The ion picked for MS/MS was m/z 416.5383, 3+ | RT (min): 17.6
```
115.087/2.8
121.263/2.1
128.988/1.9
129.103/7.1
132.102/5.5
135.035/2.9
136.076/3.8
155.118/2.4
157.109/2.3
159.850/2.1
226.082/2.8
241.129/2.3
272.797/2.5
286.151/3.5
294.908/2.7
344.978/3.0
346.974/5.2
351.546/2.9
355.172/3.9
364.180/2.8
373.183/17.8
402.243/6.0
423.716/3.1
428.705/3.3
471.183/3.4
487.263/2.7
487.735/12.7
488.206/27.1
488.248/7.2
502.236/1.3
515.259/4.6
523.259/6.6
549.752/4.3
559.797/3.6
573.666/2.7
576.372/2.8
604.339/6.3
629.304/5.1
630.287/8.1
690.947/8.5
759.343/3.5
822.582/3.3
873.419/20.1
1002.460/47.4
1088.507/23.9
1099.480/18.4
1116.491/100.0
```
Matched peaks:
132.10  y(1)
286.15  b(2)
373.18  b(3)
488.21  b(4)
873.42  b(7)
1002.46  b(8)
1116.49  b(9)
355.17  b(3)-18
471.18  b(4)-17
364.18  b(6)-18^2
428.71  b(7)-17^2
1099.48  b(9)-17
549.75  b(9)-18^2
1088.51  a(9)
515.26  internal TRQE
ID: RESDTRQENL 0.99
PTMs: none
Formula: C48H82N18O21
Bond coverage: 6 of 9
From protein: Polycomb group protein ASXL1 (ASXL1, Q8IXJ9)
Protein's organism: Homo sapiens
Precursor neutral mass: 1246.593 Da
Residues whose order the peaks leave open: R1-E2, T5-Q7

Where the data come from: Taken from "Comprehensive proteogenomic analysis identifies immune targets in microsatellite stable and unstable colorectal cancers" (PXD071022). Organism(s): Homo sapiens. Enzyme field: none; sample not digested. The mass spectrometer used for acquisition was Orbitrap Ascend.